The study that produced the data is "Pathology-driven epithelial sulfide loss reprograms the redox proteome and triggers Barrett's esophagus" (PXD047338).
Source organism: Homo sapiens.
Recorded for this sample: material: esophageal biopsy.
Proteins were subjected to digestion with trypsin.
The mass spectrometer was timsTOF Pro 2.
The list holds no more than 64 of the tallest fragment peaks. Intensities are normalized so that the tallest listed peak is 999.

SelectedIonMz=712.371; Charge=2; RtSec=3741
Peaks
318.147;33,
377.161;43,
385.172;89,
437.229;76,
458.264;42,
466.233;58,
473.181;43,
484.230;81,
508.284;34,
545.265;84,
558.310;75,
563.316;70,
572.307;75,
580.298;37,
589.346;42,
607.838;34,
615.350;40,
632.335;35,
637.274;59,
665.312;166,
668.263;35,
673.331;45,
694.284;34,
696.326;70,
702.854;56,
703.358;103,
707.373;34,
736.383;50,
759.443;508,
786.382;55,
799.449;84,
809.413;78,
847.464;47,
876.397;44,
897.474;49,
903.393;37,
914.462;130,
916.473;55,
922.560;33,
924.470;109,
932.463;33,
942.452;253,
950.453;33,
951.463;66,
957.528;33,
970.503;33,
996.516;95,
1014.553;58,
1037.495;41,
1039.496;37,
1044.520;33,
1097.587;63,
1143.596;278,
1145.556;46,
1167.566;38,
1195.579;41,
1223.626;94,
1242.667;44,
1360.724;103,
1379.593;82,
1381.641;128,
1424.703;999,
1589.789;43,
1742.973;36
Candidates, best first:
- VTYKAPVPTGEVY (confidence 99%)
Modified residues: none
Theoretical neutral mass: 1422.7395 Da
Intensity explained: 30%
Bonds covered: 8 of 12
Stretches of unproven order: V1-T2, Y3-K4, P6-V7, P8-T9
Matched peaks:
| m/z | ion |
|---|---|
| 665.31 | y6 |
| 932.46 | y9 |
| 1223.63 | y11 |
| 563.32 | b5 |
| 759.44 | b7 |
| 957.53 | b9 |
| 1014.55 | b10 |
| 1143.60 | b11 |
| 572.31 | b11^2 |
| 1242.67 | b12 |
| 914.46 | y9-H2O |
| 703.36 | precursor-H2O^2 |
| 385.17 | PTGE internal |